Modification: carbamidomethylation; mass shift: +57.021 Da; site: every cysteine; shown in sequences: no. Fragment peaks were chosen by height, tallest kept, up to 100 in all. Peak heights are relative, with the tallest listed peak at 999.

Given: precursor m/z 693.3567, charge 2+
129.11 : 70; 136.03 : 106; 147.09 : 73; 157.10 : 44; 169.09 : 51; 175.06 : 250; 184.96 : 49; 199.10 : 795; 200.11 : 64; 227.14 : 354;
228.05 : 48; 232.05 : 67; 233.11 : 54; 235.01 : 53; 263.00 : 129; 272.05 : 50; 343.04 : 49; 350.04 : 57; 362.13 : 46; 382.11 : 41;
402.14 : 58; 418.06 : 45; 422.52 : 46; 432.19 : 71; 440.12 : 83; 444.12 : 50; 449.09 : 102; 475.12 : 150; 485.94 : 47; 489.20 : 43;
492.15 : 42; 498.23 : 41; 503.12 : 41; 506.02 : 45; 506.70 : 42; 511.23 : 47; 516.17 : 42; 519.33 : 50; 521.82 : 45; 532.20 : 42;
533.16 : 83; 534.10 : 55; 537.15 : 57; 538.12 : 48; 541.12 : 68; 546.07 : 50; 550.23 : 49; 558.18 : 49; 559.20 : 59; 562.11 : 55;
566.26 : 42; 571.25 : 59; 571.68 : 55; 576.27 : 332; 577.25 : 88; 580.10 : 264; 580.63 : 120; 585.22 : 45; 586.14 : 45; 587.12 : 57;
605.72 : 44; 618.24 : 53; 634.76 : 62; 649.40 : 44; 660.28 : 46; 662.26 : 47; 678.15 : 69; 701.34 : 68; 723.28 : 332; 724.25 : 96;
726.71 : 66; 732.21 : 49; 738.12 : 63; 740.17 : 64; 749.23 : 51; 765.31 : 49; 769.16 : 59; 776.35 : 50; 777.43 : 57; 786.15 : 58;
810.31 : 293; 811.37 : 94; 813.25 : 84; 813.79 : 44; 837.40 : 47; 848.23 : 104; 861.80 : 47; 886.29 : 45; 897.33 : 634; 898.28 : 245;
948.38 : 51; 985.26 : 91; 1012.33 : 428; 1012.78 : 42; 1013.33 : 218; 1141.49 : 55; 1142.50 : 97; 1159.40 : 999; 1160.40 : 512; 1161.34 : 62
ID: LIFDSSFTGKDR, probability 99%
Modified residues: none
Formula: C62H96N16O20
Precursor mass error: +0.1 ppm
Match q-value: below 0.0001
Organism: Trichodesmium erythraeum
Neutral mass: 1384.699 Da
Assignments: 175.06: y1 +R, 418.06: y3 +KD, 475.12: y4 +G, 576.27: y5 +T, 723.28: y6 +F, 897.33: y8 +SS, 449.09: y8^2, 1012.33: y9 +D, 1159.40: y10 +F, 580.10: y10^2, 227.14: b2 +LI, 489.20: b4 +FD, 272.05: y2-H2O, 440.12: y8-H2O^2, 1141.49: y10-H2O, 1142.50: y10-NH3, 199.10: a2, 810.31: y7 or b7, 577.25: y5 13C, 724.25: y6 13C, 898.28: y8 13C, 1160.40: y10 13C

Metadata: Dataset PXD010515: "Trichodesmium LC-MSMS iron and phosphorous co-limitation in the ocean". Organism: Trichodesmium erythraeum IMS101. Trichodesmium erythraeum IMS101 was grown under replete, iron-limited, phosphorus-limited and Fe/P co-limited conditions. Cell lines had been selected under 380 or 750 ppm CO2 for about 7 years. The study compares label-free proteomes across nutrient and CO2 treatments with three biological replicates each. Experimental condition: strain: IMS101. The protein sample was treated with trypsin for digestion. Data acquired on Orbitrap Fusion. Fragment masses are of low resolution, good to about 0.5 m/z.